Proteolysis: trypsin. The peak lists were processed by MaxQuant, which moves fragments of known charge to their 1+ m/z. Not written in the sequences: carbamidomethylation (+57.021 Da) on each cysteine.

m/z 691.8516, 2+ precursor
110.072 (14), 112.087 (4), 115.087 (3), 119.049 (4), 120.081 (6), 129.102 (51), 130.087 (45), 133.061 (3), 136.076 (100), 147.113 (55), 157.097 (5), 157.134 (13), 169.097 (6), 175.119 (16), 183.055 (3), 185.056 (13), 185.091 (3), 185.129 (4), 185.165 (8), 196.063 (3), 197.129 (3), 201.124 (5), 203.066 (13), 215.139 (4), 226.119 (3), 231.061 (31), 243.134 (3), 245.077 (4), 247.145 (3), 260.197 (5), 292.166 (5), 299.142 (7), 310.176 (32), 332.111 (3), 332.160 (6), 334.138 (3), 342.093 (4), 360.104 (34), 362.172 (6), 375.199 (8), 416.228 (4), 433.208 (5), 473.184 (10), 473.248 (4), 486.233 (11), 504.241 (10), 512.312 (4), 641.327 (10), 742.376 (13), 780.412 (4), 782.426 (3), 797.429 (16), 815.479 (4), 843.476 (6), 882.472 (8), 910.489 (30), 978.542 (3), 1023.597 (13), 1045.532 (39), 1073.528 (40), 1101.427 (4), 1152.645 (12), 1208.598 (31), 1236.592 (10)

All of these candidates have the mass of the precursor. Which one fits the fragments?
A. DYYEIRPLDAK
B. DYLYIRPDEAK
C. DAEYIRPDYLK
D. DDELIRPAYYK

Candidate D. Match counts for b and y ions: 2 for A, 2 for B, 3 for C and 12 for D.

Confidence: 99%
Ion assignments: Y immonium at 136.076, y1 at 147.113, y1-H2O at 129.102, y1-NH3 at 130.087, b9 at 1073.528, a9 at 1045.532, b3 at 360.104, y2 at 310.176, b2 at 231.061, a10 at 1208.598, y6 at 797.429, b6 at 742.376, y8 at 1023.597, a2 at 203.066, y9 at 1152.645, y5 at 641.327, b4 at 473.184, b10 at 1236.592, PAY internal at 332.160, PA internal at 169.097, y2-H2O at 292.166, R-NH3 immonium at 112.087, y6-NH3 at 780.412, b3-H2O at 342.093, EL-CO internal at 215.139, DE internal at 245.077, a3 at 332.111, EL internal at 243.134